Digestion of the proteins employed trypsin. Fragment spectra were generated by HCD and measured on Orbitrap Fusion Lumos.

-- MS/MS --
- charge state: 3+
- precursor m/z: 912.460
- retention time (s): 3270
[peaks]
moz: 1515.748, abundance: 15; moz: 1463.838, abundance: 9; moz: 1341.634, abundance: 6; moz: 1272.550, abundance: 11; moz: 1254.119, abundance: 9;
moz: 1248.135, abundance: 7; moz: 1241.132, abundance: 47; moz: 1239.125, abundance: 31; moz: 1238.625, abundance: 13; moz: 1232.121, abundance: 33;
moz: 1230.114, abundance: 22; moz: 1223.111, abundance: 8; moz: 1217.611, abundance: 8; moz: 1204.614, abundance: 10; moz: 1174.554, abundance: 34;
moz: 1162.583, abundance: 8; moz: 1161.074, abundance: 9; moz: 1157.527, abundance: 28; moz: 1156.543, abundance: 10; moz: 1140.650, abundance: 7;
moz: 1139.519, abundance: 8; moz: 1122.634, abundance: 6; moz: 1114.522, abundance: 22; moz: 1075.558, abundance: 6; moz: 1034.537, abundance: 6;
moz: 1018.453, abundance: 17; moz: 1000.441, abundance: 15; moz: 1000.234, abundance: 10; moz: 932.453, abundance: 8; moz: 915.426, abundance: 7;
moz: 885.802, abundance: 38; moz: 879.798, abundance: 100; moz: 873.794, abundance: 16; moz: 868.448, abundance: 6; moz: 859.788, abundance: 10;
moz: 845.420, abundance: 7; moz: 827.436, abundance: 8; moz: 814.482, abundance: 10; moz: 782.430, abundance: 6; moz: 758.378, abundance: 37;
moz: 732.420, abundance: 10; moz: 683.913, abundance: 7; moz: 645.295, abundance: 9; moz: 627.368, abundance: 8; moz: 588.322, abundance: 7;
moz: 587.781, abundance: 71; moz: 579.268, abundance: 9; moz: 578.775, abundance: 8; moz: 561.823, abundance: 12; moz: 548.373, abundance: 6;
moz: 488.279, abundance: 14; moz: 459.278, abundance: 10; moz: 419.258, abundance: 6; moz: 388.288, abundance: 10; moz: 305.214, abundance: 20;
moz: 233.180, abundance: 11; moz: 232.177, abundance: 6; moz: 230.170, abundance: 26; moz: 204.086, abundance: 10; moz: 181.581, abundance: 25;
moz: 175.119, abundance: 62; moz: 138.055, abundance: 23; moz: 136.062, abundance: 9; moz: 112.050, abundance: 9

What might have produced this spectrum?
(tmtpro)-GGS(ph)SK(tmtpro)DLLDNQSQEEQRR
Match probability: 95%
Next best: none in contention

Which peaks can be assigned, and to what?
175.119 (y1), 305.214 (cleaved tag), 419.258 (b2), 459.278 (y3), 488.279 (b3-H3PO4), 561.823 (b6-H3PO4²⁺), 578.775 (y9-H2O²⁺), 579.268 (y9-NH3²⁺), 587.781 (y9²⁺), 588.322 (y4), 645.295 (y10²⁺), 732.420 (b9-H3PO4²⁺), 758.378 (y12²⁺), 845.420 (y6), 879.798 (prec-H3PO4³⁺), 915.426 (y7-NH3), 932.453 (y7), 1075.558 (y15²⁺), 1122.634 (b6-H3PO4), 1156.543 (y9-H2O), 1157.527 (y9-NH3), 1174.554 (y9), 1272.550 (y10-NH3), 1463.838 (b9-H3PO4), 1515.748 (y12)

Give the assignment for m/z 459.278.
For m/z 459.278, the assignment is y3: the last 3 residues (QRR), charge 1+.